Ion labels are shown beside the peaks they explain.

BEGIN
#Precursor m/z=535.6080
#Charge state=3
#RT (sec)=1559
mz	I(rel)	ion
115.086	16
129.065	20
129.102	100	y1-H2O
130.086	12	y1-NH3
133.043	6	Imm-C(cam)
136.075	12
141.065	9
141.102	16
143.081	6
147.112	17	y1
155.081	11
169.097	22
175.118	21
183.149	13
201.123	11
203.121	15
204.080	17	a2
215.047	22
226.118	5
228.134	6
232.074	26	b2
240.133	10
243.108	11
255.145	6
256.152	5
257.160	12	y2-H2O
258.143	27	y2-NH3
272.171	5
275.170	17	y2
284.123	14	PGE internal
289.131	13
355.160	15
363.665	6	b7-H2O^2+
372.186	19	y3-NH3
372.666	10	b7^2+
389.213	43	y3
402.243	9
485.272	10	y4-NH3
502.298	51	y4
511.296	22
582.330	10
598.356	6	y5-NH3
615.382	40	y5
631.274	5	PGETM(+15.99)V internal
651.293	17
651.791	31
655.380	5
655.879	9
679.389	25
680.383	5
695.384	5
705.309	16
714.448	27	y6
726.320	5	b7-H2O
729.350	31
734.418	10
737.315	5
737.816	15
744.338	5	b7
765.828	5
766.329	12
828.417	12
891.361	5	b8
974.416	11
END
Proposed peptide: AC(+57.02)KPGETM(+15.99)VIINQK (99%)
Mods: carbamidomethylation on C2 and oxidation on M8
Theoretical neutral mass: 1603.8062 Da
Cleavages seen: 8 of 13
Order not fixed by the main ion series: A1-C2, K3-T7

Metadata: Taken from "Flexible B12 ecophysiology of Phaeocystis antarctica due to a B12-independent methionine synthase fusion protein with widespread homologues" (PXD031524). The sample material stems from Phaeocystis antarctica. Proteins were proteolysed with trypsin. These spectra were measured on Q Exactive.